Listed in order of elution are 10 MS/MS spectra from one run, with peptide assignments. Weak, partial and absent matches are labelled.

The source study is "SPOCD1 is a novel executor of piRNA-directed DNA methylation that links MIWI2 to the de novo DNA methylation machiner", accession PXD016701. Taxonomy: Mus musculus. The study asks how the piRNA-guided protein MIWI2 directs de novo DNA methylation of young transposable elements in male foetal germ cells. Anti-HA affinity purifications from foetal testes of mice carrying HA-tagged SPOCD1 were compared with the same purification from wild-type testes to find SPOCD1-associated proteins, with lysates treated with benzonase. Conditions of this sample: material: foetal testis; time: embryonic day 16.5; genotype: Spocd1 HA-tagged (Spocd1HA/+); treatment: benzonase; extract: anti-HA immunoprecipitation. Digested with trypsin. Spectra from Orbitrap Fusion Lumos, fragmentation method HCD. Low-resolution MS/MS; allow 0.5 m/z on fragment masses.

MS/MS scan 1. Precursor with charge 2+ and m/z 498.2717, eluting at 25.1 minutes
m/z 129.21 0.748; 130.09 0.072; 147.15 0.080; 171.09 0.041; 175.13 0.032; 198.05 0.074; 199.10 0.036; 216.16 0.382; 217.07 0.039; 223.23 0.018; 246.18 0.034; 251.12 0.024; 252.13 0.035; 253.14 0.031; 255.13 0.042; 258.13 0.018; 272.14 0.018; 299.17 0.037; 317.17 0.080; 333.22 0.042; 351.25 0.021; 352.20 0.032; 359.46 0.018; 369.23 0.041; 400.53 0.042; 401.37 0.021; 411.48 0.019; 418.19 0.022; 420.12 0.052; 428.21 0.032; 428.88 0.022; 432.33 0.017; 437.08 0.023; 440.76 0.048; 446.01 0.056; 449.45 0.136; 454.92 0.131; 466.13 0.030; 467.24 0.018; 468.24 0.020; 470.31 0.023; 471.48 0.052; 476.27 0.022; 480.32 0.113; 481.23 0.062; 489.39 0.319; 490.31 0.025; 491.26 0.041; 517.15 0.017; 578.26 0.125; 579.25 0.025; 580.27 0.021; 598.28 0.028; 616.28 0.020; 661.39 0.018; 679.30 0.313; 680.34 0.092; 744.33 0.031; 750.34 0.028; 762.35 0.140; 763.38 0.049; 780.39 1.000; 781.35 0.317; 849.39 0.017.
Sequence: SKTTSASSVK 0.99
Molecular formula: C40H74N12O17 | Protein: Microtubule-associated protein 4 (Map4, P27546) | Measured neutral mass: 994.529 Da | Residues whose order the peaks leave open: none
Annotated peaks:
- 129.21: y1-18
- 147.15: y1
- 198.05: b2-18
- 216.16: b2
- 246.18: y2
- 299.17: b3-18
- 317.17: b3
- 333.22: y3
- 418.19: b4
- 420.12: y4
- 454.92: y9^2+
- 489.39: parent-18^2+
- 491.26: y5
- 578.26: y6
- 579.25: y6 M+1
- 679.30: y7
- 680.34: y7 M+1
- 750.34: b8
- 762.35: y8-18
- 780.39: y8
- 781.35: y8 M+1
- 849.39: b9

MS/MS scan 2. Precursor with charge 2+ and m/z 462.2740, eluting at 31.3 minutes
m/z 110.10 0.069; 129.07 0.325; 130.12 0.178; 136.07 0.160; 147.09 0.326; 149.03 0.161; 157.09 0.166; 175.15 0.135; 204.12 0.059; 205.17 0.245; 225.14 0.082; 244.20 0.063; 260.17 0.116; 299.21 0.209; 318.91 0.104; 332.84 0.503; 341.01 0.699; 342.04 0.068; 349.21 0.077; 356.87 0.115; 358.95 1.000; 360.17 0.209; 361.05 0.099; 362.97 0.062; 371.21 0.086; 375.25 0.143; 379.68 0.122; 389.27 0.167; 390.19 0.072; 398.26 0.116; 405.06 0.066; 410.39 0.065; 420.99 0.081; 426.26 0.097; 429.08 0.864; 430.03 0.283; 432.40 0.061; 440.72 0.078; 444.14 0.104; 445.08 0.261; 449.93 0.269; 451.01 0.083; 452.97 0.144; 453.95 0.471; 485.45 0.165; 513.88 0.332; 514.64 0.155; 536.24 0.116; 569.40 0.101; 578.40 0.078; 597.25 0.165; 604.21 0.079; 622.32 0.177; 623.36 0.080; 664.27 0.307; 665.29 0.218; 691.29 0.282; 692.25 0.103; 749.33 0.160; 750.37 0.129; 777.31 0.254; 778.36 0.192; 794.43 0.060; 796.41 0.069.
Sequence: KIM[+15.9949]QFIK 0.50; KMEFKIK 0.10; other 0.40
Measured neutral mass: 922.533 Da
Annotated peaks for the leading candidate:
- 129.07: y1-18
- 147.09: y1
- 225.14: b2-17
- 260.17: y2
- 332.84: b5^2+
- 371.21: b3-18
- 398.26: y6^2+
- 664.27: b5
- 777.31: b6

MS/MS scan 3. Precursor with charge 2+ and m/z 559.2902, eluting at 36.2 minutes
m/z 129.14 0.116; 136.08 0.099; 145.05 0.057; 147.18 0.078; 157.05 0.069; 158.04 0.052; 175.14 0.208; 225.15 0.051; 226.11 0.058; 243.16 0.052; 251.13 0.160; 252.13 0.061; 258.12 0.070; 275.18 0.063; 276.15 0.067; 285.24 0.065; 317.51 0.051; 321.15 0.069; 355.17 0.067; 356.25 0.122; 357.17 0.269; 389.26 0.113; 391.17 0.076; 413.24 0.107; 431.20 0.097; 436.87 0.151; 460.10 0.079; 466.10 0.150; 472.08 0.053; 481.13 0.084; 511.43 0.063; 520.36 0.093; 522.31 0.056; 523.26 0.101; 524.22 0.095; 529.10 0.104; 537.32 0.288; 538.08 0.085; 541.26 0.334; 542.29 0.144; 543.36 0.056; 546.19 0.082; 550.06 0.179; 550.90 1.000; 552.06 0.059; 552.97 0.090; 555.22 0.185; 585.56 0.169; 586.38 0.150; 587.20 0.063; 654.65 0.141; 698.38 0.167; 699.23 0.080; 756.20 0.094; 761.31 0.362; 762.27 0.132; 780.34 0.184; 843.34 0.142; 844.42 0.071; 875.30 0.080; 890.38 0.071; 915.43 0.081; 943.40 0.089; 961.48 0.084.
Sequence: RAEPTPQYR 0.99
Molecular formula: C48H76N16O15 | Protein: Patatin-like phospholipase domain-containing protein 7 (Pnpla7, A2AJ88) | Measured neutral mass: 1116.566 Da | Residues whose order the peaks leave open: P4-T5
Annotated peaks:
- 129.14: a1
- 136.08: imm. Y
- 157.05: y1-18
- 175.14: y1
- 321.15: y2-17
- 357.17: b3
- 466.10: y3
- 481.13: y8^2+
- 537.32: b5-18
- 546.19: y4-17
- 555.22: b5
- 761.31: y6
- 762.27: y6 M+1
- 780.34: b7
- 890.38: y7
- 915.43: a8
- 943.40: b8
- 961.48: y8

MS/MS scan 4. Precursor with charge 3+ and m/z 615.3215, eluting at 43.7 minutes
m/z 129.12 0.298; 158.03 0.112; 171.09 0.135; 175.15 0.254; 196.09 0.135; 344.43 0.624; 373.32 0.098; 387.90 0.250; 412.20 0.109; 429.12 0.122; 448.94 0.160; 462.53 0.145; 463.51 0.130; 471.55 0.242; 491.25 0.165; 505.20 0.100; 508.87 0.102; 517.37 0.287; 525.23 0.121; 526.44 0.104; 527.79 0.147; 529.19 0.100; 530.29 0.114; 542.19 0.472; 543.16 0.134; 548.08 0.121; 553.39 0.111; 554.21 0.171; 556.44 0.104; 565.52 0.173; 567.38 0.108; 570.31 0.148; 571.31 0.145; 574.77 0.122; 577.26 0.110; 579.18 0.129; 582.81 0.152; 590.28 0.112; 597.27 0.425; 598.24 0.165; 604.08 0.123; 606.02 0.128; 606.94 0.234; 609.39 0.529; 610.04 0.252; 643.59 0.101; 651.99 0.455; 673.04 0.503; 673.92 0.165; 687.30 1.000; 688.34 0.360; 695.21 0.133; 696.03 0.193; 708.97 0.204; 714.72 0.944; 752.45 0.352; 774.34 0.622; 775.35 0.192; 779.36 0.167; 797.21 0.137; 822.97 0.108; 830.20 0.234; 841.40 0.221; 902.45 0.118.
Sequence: NAKDIPSDTQSPVSTKR 0.99
Molecular formula: C76H130N24O29 | Protein: Myb-binding protein 1A (Mybbp1a, Q7TPV4) | Measured neutral mass: 1842.943 Da | Residues whose order the peaks leave open: N1-D4, P6-D8, S14-K16
Annotated peaks:
- 158.03: a2 or y1-17
- 175.15: y1
- 412.20: b8-18^2+ or b4-17
- 429.12: b4
- 471.55: b9^2+
- 491.25: y4
- 525.23: b5-17
- 542.19: b5
- 543.16: b5 M+1
- 570.31: b11-18^2+
- 579.18: b11^2+
- 590.28: y5
- 609.39: parent-18^3+
- 651.99: y12^2+
- 687.30: y6
- 688.34: y6 M+1
- 774.34: y7
- 775.35: y7 M+1
- 841.40: b8
- 902.45: y8

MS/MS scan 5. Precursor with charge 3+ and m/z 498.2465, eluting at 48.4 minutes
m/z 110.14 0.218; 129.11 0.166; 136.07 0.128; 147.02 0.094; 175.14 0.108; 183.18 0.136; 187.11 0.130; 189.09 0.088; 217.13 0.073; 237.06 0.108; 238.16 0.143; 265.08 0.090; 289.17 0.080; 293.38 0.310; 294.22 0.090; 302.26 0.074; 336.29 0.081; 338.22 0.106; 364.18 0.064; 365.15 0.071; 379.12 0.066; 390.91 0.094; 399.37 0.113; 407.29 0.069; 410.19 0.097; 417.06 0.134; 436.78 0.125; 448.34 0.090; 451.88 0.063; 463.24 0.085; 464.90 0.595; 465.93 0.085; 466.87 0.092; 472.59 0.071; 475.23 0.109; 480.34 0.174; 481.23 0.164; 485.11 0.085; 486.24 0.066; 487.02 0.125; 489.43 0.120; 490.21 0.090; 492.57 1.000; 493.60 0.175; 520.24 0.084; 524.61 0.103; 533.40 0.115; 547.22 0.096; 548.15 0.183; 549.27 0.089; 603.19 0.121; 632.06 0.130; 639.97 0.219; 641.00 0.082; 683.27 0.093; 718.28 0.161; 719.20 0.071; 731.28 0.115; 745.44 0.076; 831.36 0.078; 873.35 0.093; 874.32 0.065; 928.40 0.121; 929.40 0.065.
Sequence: QGLEHPLDQHYR 0.99
Molecular formula: C65H97N21O20 | Protein: Poly [ADP-ribose] polymerase 2 (Parp2, O88554) | Measured neutral mass: 1491.718 Da | Residues whose order the peaks leave open: G2-E4
Annotated peaks:
- 110.14: imm. H
- 136.07: imm. Y
- 175.14: y1
- 238.16: y3^2+
- 302.26: y4^2+
- 338.22: y2
- 379.12: b7-18^2+
- 407.29: y6-18^2+
- 410.19: b4-18
- 436.78: b8-18^2+ or y10^3+
- 464.90: y7^2+
- 475.23: y3
- 492.57: parent-18^3+
- 533.40: y8^2+
- 547.22: b5-18
- 548.15: b5-17
- 549.27: b5-17 M+1
- 603.19: y4
- 683.27: y11^2+
- 718.28: y5
- 719.20: y5 M+1
- 831.36: y6
- 928.40: y7
- 929.40: y7 M+1

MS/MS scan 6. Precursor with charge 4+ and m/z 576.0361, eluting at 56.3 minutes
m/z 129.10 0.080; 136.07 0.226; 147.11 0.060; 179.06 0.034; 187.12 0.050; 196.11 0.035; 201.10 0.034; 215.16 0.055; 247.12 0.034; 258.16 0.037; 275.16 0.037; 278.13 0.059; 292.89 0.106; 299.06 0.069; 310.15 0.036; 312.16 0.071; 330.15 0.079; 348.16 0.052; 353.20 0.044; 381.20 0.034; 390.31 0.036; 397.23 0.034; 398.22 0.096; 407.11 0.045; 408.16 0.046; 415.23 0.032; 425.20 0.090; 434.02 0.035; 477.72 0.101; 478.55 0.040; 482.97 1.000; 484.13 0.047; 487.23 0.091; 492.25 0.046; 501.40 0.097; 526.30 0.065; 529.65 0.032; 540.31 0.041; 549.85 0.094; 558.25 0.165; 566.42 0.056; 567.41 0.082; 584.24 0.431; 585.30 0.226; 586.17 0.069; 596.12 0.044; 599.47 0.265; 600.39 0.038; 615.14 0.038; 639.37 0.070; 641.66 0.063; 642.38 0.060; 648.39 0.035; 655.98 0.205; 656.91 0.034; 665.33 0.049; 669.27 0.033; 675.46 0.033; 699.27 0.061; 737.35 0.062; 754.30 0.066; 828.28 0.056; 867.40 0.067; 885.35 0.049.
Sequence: KTEKEAAGEGPVLYEDPPDQK 0.99
Molecular formula: C100H157N25O37 | Protein: DNA repair nuclease/redox regulator APEX1 (Apex1, P28352) | Measured neutral mass: 2300.115 Da | Residues whose order the peaks leave open: K1-G10, P17-D19
Annotated peaks:
- 136.07: imm. Y
- 147.11: y1
- 275.16: y2
- 292.89: y5^2+
- 487.23: y4 or b4
- 501.40: b10^2+
- 549.85: b11^2+
- 567.41: b16-18^3+ or y5-17
- 584.24: y5
- 599.47: b12^2+
- 655.98: b13^2+
- 669.27: b6-18
- 699.27: y6
- 737.35: b14^2+
- 828.28: y7

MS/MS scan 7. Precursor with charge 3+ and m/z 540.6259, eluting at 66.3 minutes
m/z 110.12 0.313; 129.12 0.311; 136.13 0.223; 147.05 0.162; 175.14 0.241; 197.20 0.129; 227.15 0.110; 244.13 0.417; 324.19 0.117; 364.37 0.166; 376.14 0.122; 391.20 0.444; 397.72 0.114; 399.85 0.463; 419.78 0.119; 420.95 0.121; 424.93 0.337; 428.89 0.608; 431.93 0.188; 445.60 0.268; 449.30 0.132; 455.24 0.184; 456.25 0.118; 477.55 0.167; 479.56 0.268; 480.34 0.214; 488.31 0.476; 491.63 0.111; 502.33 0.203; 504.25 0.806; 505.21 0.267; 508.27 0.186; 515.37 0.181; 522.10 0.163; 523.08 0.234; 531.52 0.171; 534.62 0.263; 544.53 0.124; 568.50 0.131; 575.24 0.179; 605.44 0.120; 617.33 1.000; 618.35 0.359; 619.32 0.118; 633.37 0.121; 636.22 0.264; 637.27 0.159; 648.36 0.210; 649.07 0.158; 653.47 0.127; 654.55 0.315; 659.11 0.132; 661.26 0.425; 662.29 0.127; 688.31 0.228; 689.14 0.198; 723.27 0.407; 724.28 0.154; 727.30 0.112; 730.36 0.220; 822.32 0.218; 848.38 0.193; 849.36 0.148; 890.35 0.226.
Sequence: KEKEPDYILLSER 0.99
Molecular formula: C72H118N18O24 | Protein: Double-stranded RNA-binding protein Staufen homolog 2 (Stau2, Q8CJ67) | Measured neutral mass: 1618.856 Da | Residues whose order the peaks leave open: K1-D6
Annotated peaks:
- 136.13: imm. Y
- 175.14: y1
- 364.37: b6^2+
- 391.20: y3
- 445.60: b7^2+
- 502.33: b8^2+
- 504.25: y4
- 505.21: y4 M+1
- 534.62: parent-18^3+
- 617.33: y5
- 618.35: y5 M+1
- 659.11: b11^2+
- 723.27: b12^2+
- 727.30: b6
- 730.36: y6
- 890.35: b7

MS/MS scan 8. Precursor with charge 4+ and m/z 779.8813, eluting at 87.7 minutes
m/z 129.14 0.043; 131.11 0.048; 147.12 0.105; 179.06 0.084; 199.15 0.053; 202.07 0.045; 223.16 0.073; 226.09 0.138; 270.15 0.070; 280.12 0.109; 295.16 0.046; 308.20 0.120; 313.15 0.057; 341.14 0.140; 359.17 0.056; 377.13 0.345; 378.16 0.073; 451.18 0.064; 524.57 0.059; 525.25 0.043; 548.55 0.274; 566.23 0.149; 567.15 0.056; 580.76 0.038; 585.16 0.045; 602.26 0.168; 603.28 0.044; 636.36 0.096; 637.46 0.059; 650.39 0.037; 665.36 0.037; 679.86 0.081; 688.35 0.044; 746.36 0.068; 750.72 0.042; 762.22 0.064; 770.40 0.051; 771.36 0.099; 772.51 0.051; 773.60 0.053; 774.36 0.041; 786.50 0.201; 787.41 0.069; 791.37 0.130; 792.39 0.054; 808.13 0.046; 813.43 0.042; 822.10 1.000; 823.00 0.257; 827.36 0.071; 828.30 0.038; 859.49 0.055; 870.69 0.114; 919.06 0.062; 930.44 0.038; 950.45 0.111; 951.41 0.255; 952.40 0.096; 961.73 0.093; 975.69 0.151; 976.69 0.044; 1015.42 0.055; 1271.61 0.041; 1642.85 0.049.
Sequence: TPAQLAGHMQTHLGGAAPPIPGDAPQPQPTC[+57.0215] 0.90
Molecular formula: C134H210N40O42S2 | Protein: Myc-associated zinc finger protein (Maz, A0A0U1RNL9) | Measured neutral mass: 3115.496 Da | Residues whose order the peaks leave open: T1-P2, Q4-A16, P21-A24, P25-Q26, P27-Q28
Annotated peaks:
- 179.06: y1
- 199.15: b2
- 270.15: b3
- 280.12: y2
- 359.17: y3-18
- 377.13: y3
- 378.16: y3 M+1
- 548.55: b17^3+
- 585.16: y5-17
- 602.26: y5
- 603.28: y5 M+1
- 786.50: b16^2+
- 822.10: b17^2+
- 827.36: y7
- 828.30: y7 M+1
- 870.69: b18^2+
- 919.06: b19^2+
- 975.69: b20^2+
- 1642.85: b17

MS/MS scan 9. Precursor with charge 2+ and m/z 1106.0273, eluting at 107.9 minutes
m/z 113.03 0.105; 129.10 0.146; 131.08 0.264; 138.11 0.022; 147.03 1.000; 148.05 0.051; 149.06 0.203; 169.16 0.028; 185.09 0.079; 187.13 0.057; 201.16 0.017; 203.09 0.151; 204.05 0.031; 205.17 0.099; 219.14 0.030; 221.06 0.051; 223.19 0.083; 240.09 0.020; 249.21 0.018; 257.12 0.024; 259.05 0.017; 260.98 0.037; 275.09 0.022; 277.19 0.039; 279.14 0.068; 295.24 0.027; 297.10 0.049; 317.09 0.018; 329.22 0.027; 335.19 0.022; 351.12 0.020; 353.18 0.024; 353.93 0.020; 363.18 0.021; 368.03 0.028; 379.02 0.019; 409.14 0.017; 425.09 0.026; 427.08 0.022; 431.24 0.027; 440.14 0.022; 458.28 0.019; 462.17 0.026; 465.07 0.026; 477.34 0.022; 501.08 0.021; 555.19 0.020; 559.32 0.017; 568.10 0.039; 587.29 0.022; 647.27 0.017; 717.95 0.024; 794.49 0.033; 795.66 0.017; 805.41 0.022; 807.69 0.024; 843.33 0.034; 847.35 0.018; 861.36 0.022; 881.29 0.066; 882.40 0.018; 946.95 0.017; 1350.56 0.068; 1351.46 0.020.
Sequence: GSLAFEQQPAVSDSFANVMGR 0.90
Molecular formula: C95H147N27O32S | Protein: LEK1 (Cenpf, Q155P7) | Measured neutral mass: 2210.040 Da | Residues whose order the peaks leave open: G1-A4, F5-Q8, P9-D13, A16-N17, M19-R21
Annotated peaks:
- 240.09: b3-18
- 329.22: b4
- 363.18: y3
- 462.17: y4
- 587.29: b6-18
- 647.27: y6
- 794.49: y7
- 795.66: y7 M+1
- 843.33: b8-18
- 861.36: b8
- 881.29: y8
- 882.40: y8 M+1
- 1350.56: y13
- 1351.46: y13 M+1

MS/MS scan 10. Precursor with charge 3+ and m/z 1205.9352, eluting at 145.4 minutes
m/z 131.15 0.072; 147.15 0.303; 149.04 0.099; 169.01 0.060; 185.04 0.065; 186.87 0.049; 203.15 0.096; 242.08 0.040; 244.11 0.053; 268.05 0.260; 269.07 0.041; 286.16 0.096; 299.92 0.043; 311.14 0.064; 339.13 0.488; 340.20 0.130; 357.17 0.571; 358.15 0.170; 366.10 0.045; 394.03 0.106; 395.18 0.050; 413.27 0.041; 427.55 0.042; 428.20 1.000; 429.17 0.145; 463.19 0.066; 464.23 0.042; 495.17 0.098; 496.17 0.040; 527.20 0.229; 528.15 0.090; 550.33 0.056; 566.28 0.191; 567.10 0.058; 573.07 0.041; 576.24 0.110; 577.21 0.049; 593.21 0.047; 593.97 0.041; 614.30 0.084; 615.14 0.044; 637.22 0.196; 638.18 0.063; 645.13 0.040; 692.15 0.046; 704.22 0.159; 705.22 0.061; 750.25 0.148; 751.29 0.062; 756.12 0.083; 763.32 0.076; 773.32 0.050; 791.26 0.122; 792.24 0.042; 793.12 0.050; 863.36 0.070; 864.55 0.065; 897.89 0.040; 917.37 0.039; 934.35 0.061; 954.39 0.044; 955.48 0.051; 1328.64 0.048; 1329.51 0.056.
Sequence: [+42.0106]-AATAAVSPSDYLQPAAATTQDSQPSPLALLAATC[+57.0215]SK 0.90
Molecular formula: C155H251N41O56S | Protein: Transcription factor Sp2 (Sp2, Q9D2H6) | Measured neutral mass: 3614.784 Da | Residues whose order the peaks leave open: A1-A2, P8-Q23, P24-L27, C34-S35
Annotated peaks:
- 147.15: y1
- 185.04: b2
- 268.05: b3-18
- 286.16: b3
- 339.13: b4-18
- 357.17: b4
- 358.15: b4 M+1
- 394.03: y3
- 428.20: b5
- 429.17: b5 M+1
- 495.17: y4
- 496.17: y4 M+1
- 527.20: b6
- 528.15: b6 M+1
- 566.28: y5
- 567.10: y5 M+1
- 614.30: b7
- 615.14: b7 M+1
- 637.22: y6
- 638.18: y6 M+1
- 750.25: y7
- 751.29: y7 M+1
- 863.36: y8
- 934.35: y9
- 1328.64: y13